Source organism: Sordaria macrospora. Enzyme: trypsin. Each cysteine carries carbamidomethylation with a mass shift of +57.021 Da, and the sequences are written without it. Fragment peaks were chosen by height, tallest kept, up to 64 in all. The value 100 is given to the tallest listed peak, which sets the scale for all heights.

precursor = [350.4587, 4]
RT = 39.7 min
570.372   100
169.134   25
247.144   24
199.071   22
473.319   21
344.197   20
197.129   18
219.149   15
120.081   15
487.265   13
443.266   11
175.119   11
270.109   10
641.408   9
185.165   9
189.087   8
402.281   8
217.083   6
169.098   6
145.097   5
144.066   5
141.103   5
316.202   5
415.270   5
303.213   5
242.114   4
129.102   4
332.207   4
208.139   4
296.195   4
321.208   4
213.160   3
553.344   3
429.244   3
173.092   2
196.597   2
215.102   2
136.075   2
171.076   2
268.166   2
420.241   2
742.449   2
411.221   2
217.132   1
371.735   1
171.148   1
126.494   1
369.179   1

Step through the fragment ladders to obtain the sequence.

From precursor m/z 350.4587 and charge 4+, the neutral mass comes to 1397.806 Da.

y series (read from the C-terminus; start 19.018, water plus a proton):
y1 175.119: +156.101 = R
y2 303.213: +128.094 = K
y3 402.281: +99.068 = V
y4 473.319: +71.038 = A
y5 570.372: +97.053 = P
y6 641.408: +71.036 = A
y7 742.449: +101.041 = T
From the last y ion to the intact peptide (MH+): 656.36 = residues left unassigned

b fragments, read from the N-terminus, starting with one proton (1.007):
b2 247.144: +246.137 = a gap that fits F + V (order open)
b3 344.197: +97.053 = P
b4 443.266: +99.069 = V

From b 443.266, y 742.449 and the neutral mass: 214.11 = a gap that fits D + V (order open)

Together the steps give [246.137 Da]PV[214.11 Da]TAPAVKR, with each open stretch written as its mass.

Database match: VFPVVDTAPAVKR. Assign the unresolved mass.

The gap of 246.137 is VF, calculated 246.137.
The gap of 214.11 is VD, calculated 214.095.
The whole peptide comes to 1397.803 Da, against 1397.806 measured.

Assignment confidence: near certain
Peaks accounted for: 120.081 imm F, 141.103 int. AP-CO, 145.097 int. TA-CO, 169.098 int. AP, 169.134 int. PV-CO, 173.092 int. TA, 175.119 y1, 189.087 int. DT-CO, 197.129 int. PV, 199.071 int. DT-H2O, 215.102 int. VD, 217.083 int. DT, 219.149 a2, 247.144 b2, 268.166 int. PAV, 296.195 int. PVV, 303.213 y2, 316.202 a3, 321.208 y6++, 344.197 b3, 371.735 y7++, 402.281 y3, 411.221 int. PVVD, 415.270 a4, 420.241 y8-H2O++, 429.244 y8++, 443.266 b4, 473.319 y4, 553.344 y5-NH3, 570.372 y5, 641.408 y6, 742.449 y7